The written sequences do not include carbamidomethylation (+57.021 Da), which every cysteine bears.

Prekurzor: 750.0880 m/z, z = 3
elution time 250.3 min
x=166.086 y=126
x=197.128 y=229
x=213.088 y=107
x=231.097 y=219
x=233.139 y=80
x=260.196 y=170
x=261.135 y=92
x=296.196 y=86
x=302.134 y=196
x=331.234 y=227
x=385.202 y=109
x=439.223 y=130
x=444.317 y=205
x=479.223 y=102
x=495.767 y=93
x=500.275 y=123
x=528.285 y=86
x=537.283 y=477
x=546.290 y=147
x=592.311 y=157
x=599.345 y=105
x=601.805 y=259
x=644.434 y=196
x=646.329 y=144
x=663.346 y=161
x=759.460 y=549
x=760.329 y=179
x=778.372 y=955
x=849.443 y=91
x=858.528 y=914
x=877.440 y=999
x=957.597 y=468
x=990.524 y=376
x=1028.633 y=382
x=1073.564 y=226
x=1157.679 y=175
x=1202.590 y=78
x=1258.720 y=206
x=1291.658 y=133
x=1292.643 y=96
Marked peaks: 260.196 y2, 331.234 y3, 444.317 y4, 644.434 y6, 759.460 y7, 858.528 y8, 957.597 y9, 1028.633 y10, 1157.679 y11, 1258.720 y12, 479.223 b4, 592.311 b5, 663.346 b6, 778.372 b7, 877.440 b8, 439.223 b8^2, 990.524 b9, 495.767 b9^2, 546.290 b10^2, 1291.658 b12, 646.329 b12^2, 261.135 b2-H2O, 1073.564 b10-H2O, 537.283 b10-H2O^2, 601.805 b11-H2O^2, 849.443 a8, 213.088 internal TE-H2O, 231.097 internal TE, 302.134 internal TEA
Suggested sequence: [Acetyl]-VHAELADVLTEAVVDSILAIK, 99%
Modified residues: acetylation on the N-terminus
Error: +2.6 ppm
Intensity explained: 87%
Bond coverage: 15 of 20
From protein: T-complex protein 1 subunit zeta (CCT6A, P40227)
Residues: 160-180
Measured neutral mass: 2247.242 Da
Order taken from the database: V1-E4, S16-I17, I20-K21

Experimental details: The sample under study is from Homo sapiens. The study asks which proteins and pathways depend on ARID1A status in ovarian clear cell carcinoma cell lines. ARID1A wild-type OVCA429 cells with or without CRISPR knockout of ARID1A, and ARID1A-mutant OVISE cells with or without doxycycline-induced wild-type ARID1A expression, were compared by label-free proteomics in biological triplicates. The sample: strain: OVISE; material: cultured cells; genotype: ARID1A mutant with tet-inducible wild-type ARID1A; treatment: vehicle (DMSO); time: 96 h; medium: RPMI 1640 with 10% fetal calf serum. Digestion: trypsin. Fragmentation = HCD.